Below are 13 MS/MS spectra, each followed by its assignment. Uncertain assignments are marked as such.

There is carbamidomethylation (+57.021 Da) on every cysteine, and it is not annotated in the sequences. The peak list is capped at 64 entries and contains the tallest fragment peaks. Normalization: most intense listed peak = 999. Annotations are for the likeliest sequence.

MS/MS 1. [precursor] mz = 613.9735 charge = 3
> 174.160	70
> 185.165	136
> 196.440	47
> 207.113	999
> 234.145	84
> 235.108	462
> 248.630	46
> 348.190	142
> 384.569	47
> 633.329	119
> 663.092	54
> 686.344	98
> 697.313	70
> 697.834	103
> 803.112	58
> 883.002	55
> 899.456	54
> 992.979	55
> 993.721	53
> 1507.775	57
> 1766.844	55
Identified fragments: 207.113 a2; 235.108 b2; 348.190 b3; 234.145 y2
Proposed peptides:
1) SFIVNYMHTQGTLNSK: 60%
Measured neutral mass: 1838.899 Da

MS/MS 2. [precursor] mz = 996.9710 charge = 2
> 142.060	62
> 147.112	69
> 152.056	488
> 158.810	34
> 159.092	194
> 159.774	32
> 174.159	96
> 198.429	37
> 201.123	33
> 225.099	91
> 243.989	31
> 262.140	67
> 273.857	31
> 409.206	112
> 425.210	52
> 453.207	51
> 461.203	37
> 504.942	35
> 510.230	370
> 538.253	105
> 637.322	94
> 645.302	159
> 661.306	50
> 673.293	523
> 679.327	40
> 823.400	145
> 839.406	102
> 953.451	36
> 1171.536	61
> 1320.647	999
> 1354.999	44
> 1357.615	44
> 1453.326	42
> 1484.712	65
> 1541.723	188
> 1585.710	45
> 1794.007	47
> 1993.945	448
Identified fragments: 1320.647 y11; 673.293 b6; 510.230 b5; 159.092 imm(W); 645.302 a6; 823.400 y6; 409.206 y3; 538.253 y4; 839.406 y14++; 637.322 y5; 225.099 internal-SH; 147.112 y1; 262.140 y2; 453.207 b4; 201.123 a2
Proposed peptides:
1) DLSHGYPSAIEWVEFDK: 99%
Explained intensity: 60%
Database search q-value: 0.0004
Measured neutral mass: 1991.927 Da

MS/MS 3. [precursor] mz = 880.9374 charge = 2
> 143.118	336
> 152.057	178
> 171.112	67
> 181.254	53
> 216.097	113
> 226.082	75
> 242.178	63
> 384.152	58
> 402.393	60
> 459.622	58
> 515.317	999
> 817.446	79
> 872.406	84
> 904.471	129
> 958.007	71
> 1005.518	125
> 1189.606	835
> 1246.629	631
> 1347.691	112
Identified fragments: 515.317 y5; 1189.606 y13; 1246.629 y14; 143.118 a2; 904.471 y10; 1005.518 y11; 216.097 internal-NT; 817.446 y9; 171.112 b2
Proposed peptides:
1) GIENTGPSTSGSSAPGTIK: 90%
Explained intensity: 80%
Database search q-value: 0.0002
Measured neutral mass: 1759.860 Da

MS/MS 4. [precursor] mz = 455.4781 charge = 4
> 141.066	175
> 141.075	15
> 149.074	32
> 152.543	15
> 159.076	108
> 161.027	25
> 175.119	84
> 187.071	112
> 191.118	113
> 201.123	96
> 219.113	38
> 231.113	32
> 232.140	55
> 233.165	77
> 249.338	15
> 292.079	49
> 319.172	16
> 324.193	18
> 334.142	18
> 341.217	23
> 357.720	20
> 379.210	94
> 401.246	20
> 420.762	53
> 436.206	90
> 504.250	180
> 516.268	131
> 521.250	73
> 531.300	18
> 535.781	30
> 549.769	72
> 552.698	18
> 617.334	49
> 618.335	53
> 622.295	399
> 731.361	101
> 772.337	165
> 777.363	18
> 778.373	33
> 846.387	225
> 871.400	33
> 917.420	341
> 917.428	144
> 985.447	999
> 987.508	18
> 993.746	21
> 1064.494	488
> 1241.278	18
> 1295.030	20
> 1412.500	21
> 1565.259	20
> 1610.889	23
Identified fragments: 985.447 b8; 622.295 y6; 772.337 b6; 436.206 b7++; 175.119 y1; 521.250 y5; 549.769 b9++; 871.400 b7; 778.373 b14-H2O++
Proposed peptides:
1) HDRYEAVNLVTGSMAR: 90%
Explained intensity: 38%
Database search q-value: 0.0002
Measured neutral mass: 1817.883 Da

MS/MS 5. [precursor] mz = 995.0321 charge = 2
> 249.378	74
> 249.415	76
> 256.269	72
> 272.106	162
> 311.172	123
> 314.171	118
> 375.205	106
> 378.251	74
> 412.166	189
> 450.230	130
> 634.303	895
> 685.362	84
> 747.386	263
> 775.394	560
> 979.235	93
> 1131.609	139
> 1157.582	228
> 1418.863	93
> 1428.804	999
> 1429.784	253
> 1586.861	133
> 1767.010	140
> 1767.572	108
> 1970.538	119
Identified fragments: 634.303 y6; 747.386 y7; 272.106 b3-H2O; 1586.861 y16
Proposed peptides:
1) MTGISAPSLSLALLPDTSSK: 90%
Explained intensity: 28%
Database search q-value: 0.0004
Measured neutral mass: 1988.050 Da

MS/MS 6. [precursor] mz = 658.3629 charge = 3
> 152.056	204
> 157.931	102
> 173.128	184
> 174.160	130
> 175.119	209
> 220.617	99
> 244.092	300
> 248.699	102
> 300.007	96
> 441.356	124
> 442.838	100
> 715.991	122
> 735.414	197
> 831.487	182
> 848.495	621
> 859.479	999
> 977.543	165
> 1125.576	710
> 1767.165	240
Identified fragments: 859.479 b8; 1125.576 b10; 848.495 y8; 175.119 y1; 735.414 y7; 831.487 a8; 977.543 y9
Proposed peptides:
1) (pyro)-QLRPNPAVHELGVAYGLR: 90%
Explained intensity: 63%
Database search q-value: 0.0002
Measured neutral mass: 1972.067 Da

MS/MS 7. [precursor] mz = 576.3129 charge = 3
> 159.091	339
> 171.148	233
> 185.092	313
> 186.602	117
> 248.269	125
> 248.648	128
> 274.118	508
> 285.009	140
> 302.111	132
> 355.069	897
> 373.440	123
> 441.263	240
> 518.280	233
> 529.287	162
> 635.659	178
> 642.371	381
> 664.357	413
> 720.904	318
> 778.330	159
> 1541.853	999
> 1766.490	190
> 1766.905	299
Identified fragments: 664.357 y11++; 642.371 y5; 159.091 imm(W); 720.904 y12++; 529.287 y4
Proposed peptides:
1) NATLTVRDVDLPWAR: 90%
Explained intensity: 24%
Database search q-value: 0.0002
Measured neutral mass: 1725.917 Da

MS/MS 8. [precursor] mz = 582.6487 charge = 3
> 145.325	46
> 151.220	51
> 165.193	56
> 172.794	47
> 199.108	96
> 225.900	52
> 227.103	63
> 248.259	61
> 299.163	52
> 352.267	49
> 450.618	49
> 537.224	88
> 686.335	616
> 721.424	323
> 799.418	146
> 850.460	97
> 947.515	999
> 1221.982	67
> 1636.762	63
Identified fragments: 947.515 y8; 686.335 b6; 721.424 y6; 799.418 b7; 850.460 y7; 199.108 internal-PE-CO; 227.103 internal-PE
Proposed peptides:
1) KEDALEIPELSNFLK: 90%
Explained intensity: 77%
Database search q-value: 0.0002
Measured neutral mass: 1744.924 Da

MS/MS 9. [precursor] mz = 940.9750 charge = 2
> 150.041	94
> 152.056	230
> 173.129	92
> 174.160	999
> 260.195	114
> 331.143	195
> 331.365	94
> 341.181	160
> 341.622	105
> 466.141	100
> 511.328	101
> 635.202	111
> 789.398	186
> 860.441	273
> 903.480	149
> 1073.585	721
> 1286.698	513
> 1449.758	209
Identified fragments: 1073.585 y10; 1286.698 y13; 1449.758 y14; 331.143 b3; 903.480 y8; 260.195 y2
Proposed peptides:
1) VACTYGGVGISEQIADLK: 90%
Explained intensity: 43%
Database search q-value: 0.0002
Measured neutral mass: 1879.935 Da

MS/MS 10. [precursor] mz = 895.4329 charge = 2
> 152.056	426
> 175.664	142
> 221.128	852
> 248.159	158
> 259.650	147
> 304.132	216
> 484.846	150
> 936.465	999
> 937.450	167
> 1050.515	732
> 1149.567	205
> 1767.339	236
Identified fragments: 936.465 y8; 221.128 a2; 1050.515 y9; 1149.567 y10; 248.159 y2
Proposed peptides:
1) TFSSFAVNPIDTFDTK: 90%
Explained intensity: 66%
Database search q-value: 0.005
Measured neutral mass: 1788.851 Da

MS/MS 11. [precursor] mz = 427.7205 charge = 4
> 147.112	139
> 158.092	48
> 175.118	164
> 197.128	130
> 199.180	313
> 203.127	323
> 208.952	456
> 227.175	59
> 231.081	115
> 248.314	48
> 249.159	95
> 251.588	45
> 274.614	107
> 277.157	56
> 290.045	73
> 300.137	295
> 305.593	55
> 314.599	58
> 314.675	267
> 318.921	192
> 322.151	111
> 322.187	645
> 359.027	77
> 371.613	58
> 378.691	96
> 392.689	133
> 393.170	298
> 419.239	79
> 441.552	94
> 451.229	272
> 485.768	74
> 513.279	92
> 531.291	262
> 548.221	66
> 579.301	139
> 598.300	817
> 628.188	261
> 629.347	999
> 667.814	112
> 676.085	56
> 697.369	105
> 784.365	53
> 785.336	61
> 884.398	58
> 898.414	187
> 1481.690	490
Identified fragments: 598.300 y4; 322.187 y2; 1481.690 y11; 199.180 a2; 451.229 y3; 314.675 b5-NH3++; 175.118 y1; 667.814 y10++; 697.369 y5; 227.175 b2; 158.092 y1-NH3
Proposed peptides:
1) IIFDRDHNVFEFR: 99%
Explained intensity: 38%
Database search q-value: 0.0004
Measured neutral mass: 1706.853 Da

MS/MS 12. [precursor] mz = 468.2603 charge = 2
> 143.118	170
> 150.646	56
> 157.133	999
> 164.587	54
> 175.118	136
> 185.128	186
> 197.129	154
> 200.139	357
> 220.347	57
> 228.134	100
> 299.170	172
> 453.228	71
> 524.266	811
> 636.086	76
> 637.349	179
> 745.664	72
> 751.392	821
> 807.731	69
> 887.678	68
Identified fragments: 157.133 a2; 751.392 y6; 524.266 y4; 200.139 internal-LN-CO; 185.128 b2; 637.349 y5; 299.170 b3; 175.118 y1; 228.134 internal-LN; 453.228 y3
Proposed peptides:
1) ALNIAFMR: 99%
Explained intensity: 83%
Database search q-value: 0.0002
Measured neutral mass: 934.506 Da

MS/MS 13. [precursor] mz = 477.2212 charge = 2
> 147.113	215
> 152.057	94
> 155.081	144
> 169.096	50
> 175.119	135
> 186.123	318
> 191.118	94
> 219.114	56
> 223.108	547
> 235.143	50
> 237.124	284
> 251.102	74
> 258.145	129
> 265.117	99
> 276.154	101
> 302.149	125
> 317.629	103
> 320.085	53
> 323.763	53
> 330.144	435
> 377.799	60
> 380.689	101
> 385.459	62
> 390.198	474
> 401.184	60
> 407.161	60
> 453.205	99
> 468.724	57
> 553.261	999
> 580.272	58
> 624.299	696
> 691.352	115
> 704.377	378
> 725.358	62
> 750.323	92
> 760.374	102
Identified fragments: 553.261 y4; 624.299 y5; 390.198 y3; 330.144 b3; 147.113 y1; 155.081 a2; 258.145 y2-H2O; 302.149 a3; 276.154 y2; 191.118 internal-AF-CO; 401.184 b4; 219.114 internal-AF
Proposed peptides:
1) (pyro)-QAFAYNEK: 99%
Explained intensity: 53%
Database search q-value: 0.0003
Measured neutral mass: 952.428 Da

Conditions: The sample under study is from Caenorhabditis elegans. Proteolysis was carried out with trypsin. Mass spectrometer: Q Exactive. The peak lists were processed by MaxQuant, which moves fragments of known charge to their 1+ m/z.